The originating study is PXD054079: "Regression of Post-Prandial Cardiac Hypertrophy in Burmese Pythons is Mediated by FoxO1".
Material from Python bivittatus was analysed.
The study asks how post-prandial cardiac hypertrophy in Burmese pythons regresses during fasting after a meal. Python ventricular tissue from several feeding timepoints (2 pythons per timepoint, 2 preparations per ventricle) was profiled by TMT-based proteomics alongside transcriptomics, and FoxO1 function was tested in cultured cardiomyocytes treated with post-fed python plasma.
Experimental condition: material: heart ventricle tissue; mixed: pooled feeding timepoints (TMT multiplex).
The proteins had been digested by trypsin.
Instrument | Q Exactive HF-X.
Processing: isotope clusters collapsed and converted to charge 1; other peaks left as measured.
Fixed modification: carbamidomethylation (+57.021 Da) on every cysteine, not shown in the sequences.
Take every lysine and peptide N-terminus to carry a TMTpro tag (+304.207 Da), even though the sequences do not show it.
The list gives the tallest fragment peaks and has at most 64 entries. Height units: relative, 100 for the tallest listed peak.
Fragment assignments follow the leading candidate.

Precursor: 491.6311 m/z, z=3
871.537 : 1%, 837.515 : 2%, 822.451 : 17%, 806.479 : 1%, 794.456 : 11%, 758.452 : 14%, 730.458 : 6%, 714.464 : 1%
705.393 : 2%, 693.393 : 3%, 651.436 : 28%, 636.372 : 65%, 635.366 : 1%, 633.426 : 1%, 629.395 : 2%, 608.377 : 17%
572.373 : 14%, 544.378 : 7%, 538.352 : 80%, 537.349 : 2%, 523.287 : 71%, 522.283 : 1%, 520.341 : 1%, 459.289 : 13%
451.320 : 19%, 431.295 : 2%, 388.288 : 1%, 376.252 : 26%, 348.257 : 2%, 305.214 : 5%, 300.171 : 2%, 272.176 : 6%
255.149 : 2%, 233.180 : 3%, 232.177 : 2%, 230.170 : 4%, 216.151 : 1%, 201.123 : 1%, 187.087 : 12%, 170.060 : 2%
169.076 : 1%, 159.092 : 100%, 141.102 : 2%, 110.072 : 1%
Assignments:
451.320 → y1
538.352 → y2
651.436 → y3
837.515 → y4
376.252 → b1
523.287 → b2
636.372 → b3
822.451 → b4
520.341 → y2-H2O
633.426 → y3-H2O
459.289 → b2-CH4SO
572.373 → b3-CH4SO
758.452 → b4-CH4SO
871.537 → b5-CH4SO
348.257 → a1
608.377 → a3
794.456 → a4
201.123 → int(IS)
272.176 → int(LW-CO)
300.171 → int(LW)
159.092 → imm. W
305.214 → tag ion
Likeliest peptide: AM[Oxidation]LWISK
Estimated confidence: 99%
PTMs: oxidation on M2
Calculated mass: 1471.8718 Da
Mass error: -0.2 ppm
Cleavages seen: 6 of 6
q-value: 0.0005
Protein match: ATP-dependent 6-phosphofructokinase (PFKP, A0A9F2PLJ8)